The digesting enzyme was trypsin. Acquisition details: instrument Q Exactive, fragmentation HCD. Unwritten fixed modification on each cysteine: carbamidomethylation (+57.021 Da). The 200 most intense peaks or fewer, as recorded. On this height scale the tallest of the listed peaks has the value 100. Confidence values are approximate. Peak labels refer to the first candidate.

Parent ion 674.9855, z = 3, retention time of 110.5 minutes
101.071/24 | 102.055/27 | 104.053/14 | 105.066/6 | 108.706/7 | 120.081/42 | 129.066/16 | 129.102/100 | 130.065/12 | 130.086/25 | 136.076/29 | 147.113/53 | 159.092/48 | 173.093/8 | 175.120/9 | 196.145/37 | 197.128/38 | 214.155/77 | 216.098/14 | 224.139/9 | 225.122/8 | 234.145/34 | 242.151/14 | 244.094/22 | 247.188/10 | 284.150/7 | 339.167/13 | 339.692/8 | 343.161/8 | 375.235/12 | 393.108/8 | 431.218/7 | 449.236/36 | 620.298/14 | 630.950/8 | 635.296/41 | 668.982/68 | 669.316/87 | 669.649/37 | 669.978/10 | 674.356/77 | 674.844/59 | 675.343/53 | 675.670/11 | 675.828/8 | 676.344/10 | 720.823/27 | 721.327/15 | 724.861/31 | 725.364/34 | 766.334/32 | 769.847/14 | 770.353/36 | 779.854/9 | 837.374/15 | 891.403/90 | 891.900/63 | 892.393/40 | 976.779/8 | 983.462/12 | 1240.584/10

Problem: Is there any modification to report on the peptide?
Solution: No modifications to list.

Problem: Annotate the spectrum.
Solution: 147.11 y1; 234.15 y2; 449.24 y4; 225.12 y4^2; 635.30 y6; 766.33 y7; 837.37 y8; 769.85 y13^2; 891.40 y15^2; 242.15 b2; 129.10 y1-18; 130.09 y1-17; 173.09 y3-17^2; 431.22 y4-18; 224.14 b2-18; 339.17 b3-17; 983.46 b8-17; 1240.58 b10-17; 620.30 b10-18^2; 101.07 a1; 214.16 a2; 668.98 precursor-18^3; 216.10 int(SQ); 244.09 int(NE); 343.16 int(NEV); 102.06 imm. E; 104.05 imm. M; 159.09 imm. W; 669.32 precursor-18^3 isotope; 669.65 precursor-18^3 2nd isotope; 669.98 precursor-18^3 3rd isotope; 891.90 y15^2 isotope

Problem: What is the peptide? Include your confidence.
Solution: QINEVMREWAMADSQSK
Reliability: 99%